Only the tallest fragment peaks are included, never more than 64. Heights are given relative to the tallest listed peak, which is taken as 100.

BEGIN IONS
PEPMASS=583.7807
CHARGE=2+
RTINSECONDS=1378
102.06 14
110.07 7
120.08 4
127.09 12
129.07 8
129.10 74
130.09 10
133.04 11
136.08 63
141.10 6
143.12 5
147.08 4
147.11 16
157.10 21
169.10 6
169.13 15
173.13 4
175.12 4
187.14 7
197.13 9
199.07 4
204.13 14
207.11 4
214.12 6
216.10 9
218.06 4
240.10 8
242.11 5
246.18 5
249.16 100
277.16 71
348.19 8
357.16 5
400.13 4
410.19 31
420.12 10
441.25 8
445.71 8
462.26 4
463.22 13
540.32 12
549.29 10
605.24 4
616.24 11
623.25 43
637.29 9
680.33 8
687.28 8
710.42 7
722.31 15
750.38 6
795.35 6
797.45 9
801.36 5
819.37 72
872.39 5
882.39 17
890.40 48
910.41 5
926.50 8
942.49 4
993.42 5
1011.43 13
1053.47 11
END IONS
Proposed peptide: IYAPVC[Carbamidomethyl]GSDGK
Probability: 0.99
Mods: carbamidomethylation on C6
Molecular formula: C50H79N13O17S
Calculated monoisotopic mass: 1165.5438 Da
Precursor error: +2.6 ppm
Residues whose order the peaks leave open: G7-D9
Labelled peaks: 147.11 y1 | 204.13 y2 | 463.22 y5 | 623.25 y6 | 722.31 y7 | 819.37 y8 | 410.19 y8 2+ | 890.40 y9 | 445.71 y9 2+ | 1053.47 y10 | 277.16 b2 | 348.19 b3 | 129.10 y1-H2O | 130.09 y1-NH3 | 605.24 y6-H2O | 801.36 y8-H2O | 872.39 y9-H2O | 249.16 a2 | 141.10 internal-AP-CO | 169.10 internal-AP | 169.13 internal-PV-CO | 197.13 internal-PV | 218.06 internal-C[Carbamidomethyl]G | 357.16 internal-PVC[Carbamidomethyl] | 420.12 internal-C[Carbamidomethyl]GSD | 616.24 internal-PVC[Carbamidomethyl]GSD | 133.04 Imm-C(cam) | 136.08 Imm-Y

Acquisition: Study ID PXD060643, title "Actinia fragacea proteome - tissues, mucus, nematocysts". The origin of the sample is Actinia fragacea. The protease used was trypsin. Instrument and fragmentation method: Q Exactive HF, HCD.